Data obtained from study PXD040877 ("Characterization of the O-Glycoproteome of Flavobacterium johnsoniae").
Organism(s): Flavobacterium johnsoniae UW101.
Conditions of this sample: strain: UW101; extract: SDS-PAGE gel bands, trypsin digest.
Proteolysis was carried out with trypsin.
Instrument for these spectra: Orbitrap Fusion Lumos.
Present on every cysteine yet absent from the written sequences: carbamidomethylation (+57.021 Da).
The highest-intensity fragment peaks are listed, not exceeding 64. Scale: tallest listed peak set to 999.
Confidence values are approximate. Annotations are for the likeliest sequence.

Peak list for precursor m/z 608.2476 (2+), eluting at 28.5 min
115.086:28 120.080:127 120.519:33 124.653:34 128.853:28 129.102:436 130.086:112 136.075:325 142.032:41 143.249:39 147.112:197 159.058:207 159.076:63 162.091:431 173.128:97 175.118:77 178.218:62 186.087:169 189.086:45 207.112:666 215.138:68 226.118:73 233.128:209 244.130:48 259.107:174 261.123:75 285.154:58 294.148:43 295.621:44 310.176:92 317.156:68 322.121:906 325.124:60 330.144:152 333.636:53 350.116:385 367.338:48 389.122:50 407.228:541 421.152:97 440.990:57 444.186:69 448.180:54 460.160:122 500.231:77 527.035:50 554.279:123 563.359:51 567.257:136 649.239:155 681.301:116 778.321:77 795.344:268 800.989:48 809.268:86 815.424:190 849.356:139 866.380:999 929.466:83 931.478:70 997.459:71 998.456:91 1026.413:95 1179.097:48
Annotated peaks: 129.10 y1-H2O | 130.09 y1-NH3 | 136.08 imm Y | 147.11 y1 | 162.09 a1 | 186.09 internal AN | 233.13 internal PY-CO | 261.12 internal PY | 310.18 y2 | 322.12 a2 | 350.12 b2 | 389.12 internal NNC | 407.23 y3 | 421.15 b3 | 460.16 internal CANN | 567.26 y4 | 649.24 b5 | 681.30 y5 | 778.32 y6-NH3 | 795.34 y6 | 809.27 b6 | 849.36 y7-NH3 | 866.38 y7 | 1026.41 y8
Proposed peptide: (+26)-YCANNCPYK [high, 90%]
Theoretical neutral mass: 1214.4849 Da
Explained intensity: 64%
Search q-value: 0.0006
Organism: Flavobacterium johnsoniae
Measured neutral mass: 1214.481 Da
Stretches of unproven order: none